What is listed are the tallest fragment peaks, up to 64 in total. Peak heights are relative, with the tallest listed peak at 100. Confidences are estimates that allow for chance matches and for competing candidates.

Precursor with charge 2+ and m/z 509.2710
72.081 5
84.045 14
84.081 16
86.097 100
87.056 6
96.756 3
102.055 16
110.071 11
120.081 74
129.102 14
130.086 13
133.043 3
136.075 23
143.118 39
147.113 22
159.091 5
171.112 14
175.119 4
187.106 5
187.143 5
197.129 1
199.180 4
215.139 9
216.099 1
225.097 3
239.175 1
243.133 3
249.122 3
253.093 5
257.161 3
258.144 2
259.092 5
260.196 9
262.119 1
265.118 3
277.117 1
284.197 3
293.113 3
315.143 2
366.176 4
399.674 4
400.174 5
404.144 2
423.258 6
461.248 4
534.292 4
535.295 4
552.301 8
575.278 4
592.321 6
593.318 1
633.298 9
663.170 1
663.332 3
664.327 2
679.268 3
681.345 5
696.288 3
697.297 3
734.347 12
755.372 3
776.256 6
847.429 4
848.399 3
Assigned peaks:
| m/z | ion |
|---|---|
| 147.113 | y1+ |
| 461.248 | y3+ |
| 633.298 | y5+ |
| 734.347 | y6+ |
| 847.429 | y7+ |
| 171.112 | b2+ |
| 284.197 | b3+ |
| 129.102 | y1-H2O+ |
| 130.086 | y1-NH3+ |
| 257.161 | y2-H2O+ |
| 258.144 | y2-NH3+ |
| 143.118 | a2+ |
| 187.143 | internal LT-CO |
| 197.129 | internal LT-H2O |
| 215.139 | internal LT |
| 315.143 | internal WQ |
| 84.045 | immonium Q-NH3 |
| 84.081 | immonium K-NH3 |
| 86.097 | immonium L/I |
| 159.091 | immonium W |
Candidate peptides: {"GLLTGDWQK": 0.99}
Modifications: none | Elemental formula: C46H72N12O14 | Mass error: -1.6 ppm | Intensity explained: 52% | Bonds covered: 5 of 8 | Protein: Phosphatidylinositol transfer protein N-terminal domain-containing protein (TRIADDRAFT_59214, B3S566) | Observed mass: 1016.527 Da
Another precursor seems to contribute: LDHSENFEEYLK (3+), giving y2+ 260.196, b3+ 366.176, y3+ 423.258, y4+ 552.301, y5+ 681.345

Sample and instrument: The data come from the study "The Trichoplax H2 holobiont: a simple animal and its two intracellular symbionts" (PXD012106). Source organism: Trichoplax sp. H2. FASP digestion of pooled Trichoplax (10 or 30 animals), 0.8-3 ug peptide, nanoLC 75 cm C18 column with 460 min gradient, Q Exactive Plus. Sample conditions: material: whole animals. The digestion used trypsin. Fragmentation: HCD.